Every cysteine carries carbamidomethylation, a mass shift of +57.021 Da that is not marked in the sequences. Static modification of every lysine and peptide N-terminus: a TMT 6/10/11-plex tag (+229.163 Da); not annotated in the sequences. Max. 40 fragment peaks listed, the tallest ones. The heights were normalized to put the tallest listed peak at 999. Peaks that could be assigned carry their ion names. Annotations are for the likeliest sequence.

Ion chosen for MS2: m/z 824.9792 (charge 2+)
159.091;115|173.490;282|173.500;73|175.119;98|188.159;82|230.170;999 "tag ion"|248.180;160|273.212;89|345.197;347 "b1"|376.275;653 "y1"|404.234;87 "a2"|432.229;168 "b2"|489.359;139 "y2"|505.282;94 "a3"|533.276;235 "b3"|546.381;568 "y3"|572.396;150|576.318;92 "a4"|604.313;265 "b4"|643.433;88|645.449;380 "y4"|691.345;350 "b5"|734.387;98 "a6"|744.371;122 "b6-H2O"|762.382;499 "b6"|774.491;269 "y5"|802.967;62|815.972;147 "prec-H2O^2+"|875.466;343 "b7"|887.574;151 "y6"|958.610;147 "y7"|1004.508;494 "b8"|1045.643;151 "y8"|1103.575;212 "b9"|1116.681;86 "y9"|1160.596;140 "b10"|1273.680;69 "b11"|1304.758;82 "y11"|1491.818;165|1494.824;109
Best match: DSTASAIEVGLK [0.99]
PTMs: only the fixed ones; Formula: C66[13C]8H127N15[15N]2O24; Precursor mass error: -0.6 ppm; Intensity explained: 83%; Bond coverage: 11 of 11

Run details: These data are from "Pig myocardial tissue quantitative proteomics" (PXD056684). The sample originates from Sus scrofa domesticus. Recorded for this sample: strain: Large White; material: myocardial tissue. Cleavage enzyme: trypsin. Setup: Orbitrap Fusion, HCD.